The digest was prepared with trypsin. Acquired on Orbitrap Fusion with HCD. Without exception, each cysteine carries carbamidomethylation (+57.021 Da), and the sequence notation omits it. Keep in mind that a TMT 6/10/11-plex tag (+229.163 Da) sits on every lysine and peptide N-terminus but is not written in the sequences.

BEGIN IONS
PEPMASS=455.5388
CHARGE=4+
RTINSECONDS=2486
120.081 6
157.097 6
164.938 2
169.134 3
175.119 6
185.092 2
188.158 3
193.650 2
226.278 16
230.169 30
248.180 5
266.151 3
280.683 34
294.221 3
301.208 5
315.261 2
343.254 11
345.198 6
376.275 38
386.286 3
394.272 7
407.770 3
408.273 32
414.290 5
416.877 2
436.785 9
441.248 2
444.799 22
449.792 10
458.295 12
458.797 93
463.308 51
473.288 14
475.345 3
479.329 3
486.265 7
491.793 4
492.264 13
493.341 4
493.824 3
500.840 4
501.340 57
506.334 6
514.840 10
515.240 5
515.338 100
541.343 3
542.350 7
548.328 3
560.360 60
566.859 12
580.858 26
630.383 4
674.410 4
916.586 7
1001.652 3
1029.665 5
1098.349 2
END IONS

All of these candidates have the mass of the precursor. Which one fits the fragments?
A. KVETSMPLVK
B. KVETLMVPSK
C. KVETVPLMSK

The answer is B.

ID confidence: 0.99
Fragment ions:
| m/z | ion |
|---|---|
| 376.275 | y1 +K |
| 463.308 | y2 +S |
| 560.360 | y3 +P |
| 280.683 | y3^2 |
| 294.221 | b1^2 +K |
| 408.273 | b3^2 +VE |
| 916.586 | b4 +T |
| 458.797 | b4^2 |
| 1029.665 | b5 +L |
| 515.338 | b5^2 |
| 580.858 | b6^2 +M |
| 542.350 | y3-H2O |
| 449.792 | b4-H2O^2 |
| 506.334 | b5-H2O^2 |
| 157.097 | internal PS-CO |
| 185.092 | internal PS |
| 230.169 | cleaved tag |